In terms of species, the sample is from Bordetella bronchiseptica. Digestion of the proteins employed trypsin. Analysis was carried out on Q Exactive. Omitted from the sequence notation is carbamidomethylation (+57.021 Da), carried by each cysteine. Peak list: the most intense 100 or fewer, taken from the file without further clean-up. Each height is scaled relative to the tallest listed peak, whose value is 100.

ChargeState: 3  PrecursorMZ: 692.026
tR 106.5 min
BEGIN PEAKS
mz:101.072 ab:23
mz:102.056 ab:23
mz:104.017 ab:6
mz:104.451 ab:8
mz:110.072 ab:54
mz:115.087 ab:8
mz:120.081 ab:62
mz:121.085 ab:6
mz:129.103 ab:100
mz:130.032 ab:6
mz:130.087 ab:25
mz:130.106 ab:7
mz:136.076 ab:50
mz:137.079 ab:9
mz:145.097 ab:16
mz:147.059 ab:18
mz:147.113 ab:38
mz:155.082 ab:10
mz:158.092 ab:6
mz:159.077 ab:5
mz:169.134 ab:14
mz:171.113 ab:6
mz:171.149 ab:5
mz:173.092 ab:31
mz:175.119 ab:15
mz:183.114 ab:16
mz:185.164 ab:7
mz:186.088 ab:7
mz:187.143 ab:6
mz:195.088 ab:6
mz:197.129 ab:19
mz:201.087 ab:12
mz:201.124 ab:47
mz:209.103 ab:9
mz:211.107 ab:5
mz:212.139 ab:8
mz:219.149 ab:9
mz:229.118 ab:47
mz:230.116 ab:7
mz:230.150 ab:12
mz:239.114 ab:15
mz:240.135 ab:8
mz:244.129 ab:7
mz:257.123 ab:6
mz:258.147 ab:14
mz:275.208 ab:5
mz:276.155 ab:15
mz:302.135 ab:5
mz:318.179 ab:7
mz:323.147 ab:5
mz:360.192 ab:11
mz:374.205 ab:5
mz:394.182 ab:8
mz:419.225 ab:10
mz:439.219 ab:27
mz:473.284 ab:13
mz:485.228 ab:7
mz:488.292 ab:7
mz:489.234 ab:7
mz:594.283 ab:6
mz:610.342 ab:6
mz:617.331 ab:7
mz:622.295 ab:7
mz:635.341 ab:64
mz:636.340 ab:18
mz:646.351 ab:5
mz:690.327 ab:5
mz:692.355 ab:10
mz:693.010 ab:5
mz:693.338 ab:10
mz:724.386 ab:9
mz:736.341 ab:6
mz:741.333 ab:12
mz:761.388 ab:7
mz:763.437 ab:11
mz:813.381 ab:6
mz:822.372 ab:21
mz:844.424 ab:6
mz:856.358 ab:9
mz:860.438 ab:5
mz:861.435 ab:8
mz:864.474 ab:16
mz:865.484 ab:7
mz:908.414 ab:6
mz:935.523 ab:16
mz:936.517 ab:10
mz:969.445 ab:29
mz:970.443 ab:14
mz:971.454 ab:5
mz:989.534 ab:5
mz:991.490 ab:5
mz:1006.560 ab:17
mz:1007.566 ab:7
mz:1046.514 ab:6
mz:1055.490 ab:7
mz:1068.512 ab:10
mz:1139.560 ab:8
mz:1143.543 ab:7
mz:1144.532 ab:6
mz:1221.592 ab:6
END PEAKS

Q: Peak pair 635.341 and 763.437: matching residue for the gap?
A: The spacing comes out at 128.096. That corresponds to lysine (K), residue mass 128.095.

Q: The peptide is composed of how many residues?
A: Residue count: 19.

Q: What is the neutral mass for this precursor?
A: 2073.056 Da, found by subtracting 1.00728 from the m/z and multiplying the difference by 3.

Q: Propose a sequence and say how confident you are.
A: LDAGQHAEFVAATKPVYEK
Estimated confidence: 99%

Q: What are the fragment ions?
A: 147.11 is y1 +K, 276.16 is y2 +E, 439.22 is y3 +Y, 635.34 is y5 +PV, 318.18 is y5²⁺, 763.44 is y6 +K, 864.47 is y7 +T, 935.52 is y8 +A, 1006.56 is y9 +A, 229.12 is b2 +LD, 622.30 is b6, 822.37 is b8 +AE, 969.45 is b9 +F, 1068.51 is b10 +V, 1139.56 is b11 +A, 129.10 is y1-H2O, 130.09 is y1-NH3, 258.15 is y2-H2O, 617.33 is y5-H2O, 989.53 is y9-NH3, 211.11 is b2-H2O, 201.12 is a2, 145.10 is internal AT-CO, 155.08 is internal AT-H2O, 158.09 is internal GQ-CO, 169.13 is internal PV-CO, 171.11 is internal VA, 173.09 is internal AT, 186.09 is internal GQ, 197.13 is internal PV, 201.09 is internal AE, 209.10 is internal HA, 212.14 is internal TK-H2O, 230.15 is internal TK, 244.13 is internal AAT, 257.12 is internal AGQ, 323.15 is internal GQH, 360.19 is internal PVY, 394.18 is internal AGQH, 489.23 is internal PVYE, 101.07 is imm. Q, 102.06 is imm. E, 110.07 is imm. H, 120.08 is imm. F, 136.08 is imm. Y, 121.09 is imm. F+i, 130.11 is y1-H2O+i, 137.08 is imm. Y+i, 636.34 is y5+i, 865.48 is y7+i, 970.44 is b9+i, 971.45 is b9+2i, 1007.57 is y9+i